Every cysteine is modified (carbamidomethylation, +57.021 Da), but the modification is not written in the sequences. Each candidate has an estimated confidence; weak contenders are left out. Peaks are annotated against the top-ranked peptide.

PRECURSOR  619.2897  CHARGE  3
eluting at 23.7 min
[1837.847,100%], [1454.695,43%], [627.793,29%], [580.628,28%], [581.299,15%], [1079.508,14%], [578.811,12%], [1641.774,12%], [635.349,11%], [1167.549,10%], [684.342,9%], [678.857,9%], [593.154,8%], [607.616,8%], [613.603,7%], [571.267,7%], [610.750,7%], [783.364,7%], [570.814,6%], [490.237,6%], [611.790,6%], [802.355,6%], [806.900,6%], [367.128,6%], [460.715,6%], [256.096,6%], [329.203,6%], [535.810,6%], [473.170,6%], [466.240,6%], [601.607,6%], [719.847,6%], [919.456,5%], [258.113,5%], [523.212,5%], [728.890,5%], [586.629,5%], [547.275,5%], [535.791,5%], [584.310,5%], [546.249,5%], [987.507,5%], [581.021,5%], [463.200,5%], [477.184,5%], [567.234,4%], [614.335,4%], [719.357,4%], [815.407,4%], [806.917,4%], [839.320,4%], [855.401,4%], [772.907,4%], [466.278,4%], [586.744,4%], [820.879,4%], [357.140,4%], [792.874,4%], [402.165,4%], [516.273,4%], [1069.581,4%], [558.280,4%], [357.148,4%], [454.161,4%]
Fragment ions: [(490.237, "y8++"), (1167.549, "y10+ +ST"), (627.793, "y11++ +S"), (684.342, "y12++ +L"), (1454.695, "y13+ +S"), (820.879, "y15++ +GE"), (402.165, "b4+"), (1069.581, "y10-H3PO4+"), (578.811, "y11-H3PO4++"), (635.349, "y12-H3PO4++"), (678.857, "y13-H3PO4++"), (783.364, "y14-H2O++"), (815.407, "y16-H3PO4++"), (855.401, "y16-H2O++"), (256.096, "b3-NH3+"), (586.629, "precursor-H3PO4+++"), (613.603, "precursor-NH3+++")]
Candidate sequences:
* QSGESLSSTALGT(ph)PERR, probability 0.85
* none of these, probability 0.15
Mods: phosphorylation on T13
Calculated monoisotopic mass: 1854.8473 Da
Matched intensity: 31%
Cleavages seen: 6 of 16
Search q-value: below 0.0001
Protein match: Transcription factor SOX-5 (SOX5, P35711)
Protein positions: 119-135
Taxon: Homo sapiens
Observed mass: 1854.847 Da
Order not shown by the fragments: Q1-S2, G3-E4, S8-T9, A10-R17

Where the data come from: The sample derives from Homo sapiens. The sample: strain: HEK293T; material: cell lysate; extract: TiO2 phosphopeptide enrichment. For digestion, trypsin was used.